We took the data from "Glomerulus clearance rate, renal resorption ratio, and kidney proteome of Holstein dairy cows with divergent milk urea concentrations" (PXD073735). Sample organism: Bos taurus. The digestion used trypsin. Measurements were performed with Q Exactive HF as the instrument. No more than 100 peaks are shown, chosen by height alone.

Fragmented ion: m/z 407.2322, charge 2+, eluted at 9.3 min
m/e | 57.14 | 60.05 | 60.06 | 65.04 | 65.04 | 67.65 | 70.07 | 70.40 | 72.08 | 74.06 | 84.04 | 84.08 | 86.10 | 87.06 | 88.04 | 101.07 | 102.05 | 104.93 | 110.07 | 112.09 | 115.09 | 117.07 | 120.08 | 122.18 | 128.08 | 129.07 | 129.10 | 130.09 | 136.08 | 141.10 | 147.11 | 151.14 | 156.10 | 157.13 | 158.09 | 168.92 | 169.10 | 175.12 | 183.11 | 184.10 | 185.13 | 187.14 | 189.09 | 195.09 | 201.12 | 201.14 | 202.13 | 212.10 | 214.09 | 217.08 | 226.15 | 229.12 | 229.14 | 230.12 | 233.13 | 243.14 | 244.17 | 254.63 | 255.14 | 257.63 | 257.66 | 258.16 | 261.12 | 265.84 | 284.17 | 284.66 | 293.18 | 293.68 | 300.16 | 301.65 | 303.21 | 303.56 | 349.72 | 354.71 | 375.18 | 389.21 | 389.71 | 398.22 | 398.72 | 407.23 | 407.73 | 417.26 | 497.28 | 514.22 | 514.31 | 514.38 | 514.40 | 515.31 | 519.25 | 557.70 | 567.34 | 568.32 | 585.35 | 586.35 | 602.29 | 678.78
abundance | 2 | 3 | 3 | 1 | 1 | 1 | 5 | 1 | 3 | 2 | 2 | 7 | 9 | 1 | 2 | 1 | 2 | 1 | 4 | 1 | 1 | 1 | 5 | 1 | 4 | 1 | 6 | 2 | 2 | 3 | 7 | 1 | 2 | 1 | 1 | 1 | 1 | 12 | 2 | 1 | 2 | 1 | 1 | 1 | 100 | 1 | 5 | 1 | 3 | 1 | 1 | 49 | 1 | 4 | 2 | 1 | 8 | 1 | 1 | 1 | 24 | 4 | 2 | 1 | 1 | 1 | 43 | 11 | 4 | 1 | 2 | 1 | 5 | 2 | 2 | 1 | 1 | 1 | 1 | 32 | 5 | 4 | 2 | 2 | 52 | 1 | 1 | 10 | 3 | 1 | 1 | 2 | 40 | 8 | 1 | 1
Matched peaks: 175.12 [y1 +R] | 303.21 [y2 +K] | 417.26 [y3 +N] | 514.31 [y4 +P] | 257.66 [y4²⁺] | 585.35 [y5 +A] | 293.18 [y5²⁺] | 349.72 [y6²⁺ +I] | 229.12 [b2 +DI] | 300.16 [b3 +A] | 158.09 [y1-NH3] | 497.28 [y4-NH3] | 568.32 [y5-NH3] | 284.66 [y5-NH3²⁺] | 88.04 [a1] | 201.12 [a2] | 398.72 [prec-NH3²⁺] | 407.23 [prec²⁺] | 141.10 [internal AP-CO] | 157.13 [internal IA-CO] | 169.10 [internal AP] | 185.13 [internal IA] | 212.10 [internal PN] | 243.14 [internal NK] | 70.07 [imm P] | 84.08 [imm K-NH3] | 86.10 [imm L/I] | 87.06 [imm N] | 112.09 [imm R-NH3] | 202.13 [a2 iso1] | 230.12 [b2 iso1] | 258.16 [y4²⁺ iso1] | 293.68 [y5²⁺ iso1] | 407.73 [prec²⁺ iso1] | 515.31 [y4 iso1] | 586.35 [y5 iso1]
Candidate peptides:
- DIAPNKR (firm, 99%)
Modified residues: none
Elemental formula: C34H60N12O11
Calculated monoisotopic mass: 812.4505 Da
Error: -0.7 ppm
Explained intensity: 81%
Backbone bonds with an ion: 6 of 6
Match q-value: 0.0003
From protein: Heat shock-related 70 kDa protein 2 (HSPA2, P34933)
Protein's organism: Bos taurus
Order not shown by the fragments: none